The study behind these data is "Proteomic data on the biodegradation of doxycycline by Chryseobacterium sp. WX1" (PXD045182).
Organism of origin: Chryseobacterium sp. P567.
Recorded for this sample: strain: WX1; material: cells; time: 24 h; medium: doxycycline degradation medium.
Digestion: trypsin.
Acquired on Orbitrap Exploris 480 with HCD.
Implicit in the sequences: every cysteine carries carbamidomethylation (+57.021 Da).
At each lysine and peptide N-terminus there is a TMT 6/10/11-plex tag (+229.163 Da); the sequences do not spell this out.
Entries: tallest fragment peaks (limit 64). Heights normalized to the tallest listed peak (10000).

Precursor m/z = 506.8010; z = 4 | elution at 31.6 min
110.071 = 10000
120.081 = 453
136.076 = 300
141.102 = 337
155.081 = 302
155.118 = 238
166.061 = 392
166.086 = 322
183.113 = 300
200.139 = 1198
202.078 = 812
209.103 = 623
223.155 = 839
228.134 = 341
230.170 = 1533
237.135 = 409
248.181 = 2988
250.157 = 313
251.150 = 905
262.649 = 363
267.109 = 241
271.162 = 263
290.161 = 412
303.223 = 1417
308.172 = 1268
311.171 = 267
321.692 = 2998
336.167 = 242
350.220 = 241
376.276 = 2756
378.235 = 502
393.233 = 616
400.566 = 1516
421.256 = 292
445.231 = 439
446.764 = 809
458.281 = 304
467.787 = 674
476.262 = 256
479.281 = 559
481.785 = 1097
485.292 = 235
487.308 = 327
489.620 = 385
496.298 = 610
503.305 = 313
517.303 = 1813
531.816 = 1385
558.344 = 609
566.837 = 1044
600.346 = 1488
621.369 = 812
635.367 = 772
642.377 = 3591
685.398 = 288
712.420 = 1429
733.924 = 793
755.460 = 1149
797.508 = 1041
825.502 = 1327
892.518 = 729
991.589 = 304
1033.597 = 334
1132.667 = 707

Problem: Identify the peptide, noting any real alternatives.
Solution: NLTPGIHAVHIHEK (confidence 99%)

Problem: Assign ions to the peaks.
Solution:
* 110.071 = imm. H
* 155.081 = int. PG
* 209.103 = int. HA
* 223.155 = int. IH-28
* 230.170 = intact tag
* 237.135 = int. VH
* 251.150 = int. IH
* 267.109 = int. HE
* 308.172 = int. GIH
* 321.692 = y3^2+
* 350.220 = int. VHI
* 376.276 = y1
* 378.235 = y4^2+
* 400.566 = y8^3+
* 421.256 = int. IHAV
* 445.231 = int. HAVH
* 446.764 = y5^2+
* 476.262 = int. PGIHA
* 481.785 = b7^2+
* 487.308 = y2-18
* 489.620 = y11^3+
* 496.298 = y6^2+
* 517.303 = b8^2+
* 531.816 = y7^2+
* 558.344 = b3
* 566.837 = b9^2+
* 600.346 = y8^2+
* 635.367 = b10^2+
* 642.377 = y3
* 685.398 = y10^2+
* 712.420 = b5
* 733.924 = y11^2+
* 755.460 = y4
* 797.508 = a6
* 825.502 = b6
* 892.518 = y5
* 991.589 = y6
* 1033.597 = b8
* 1132.667 = b9

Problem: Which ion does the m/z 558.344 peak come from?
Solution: Assignment for m/z 558.344: b3, i.e. the first 3 residues (NLT), charge 1+.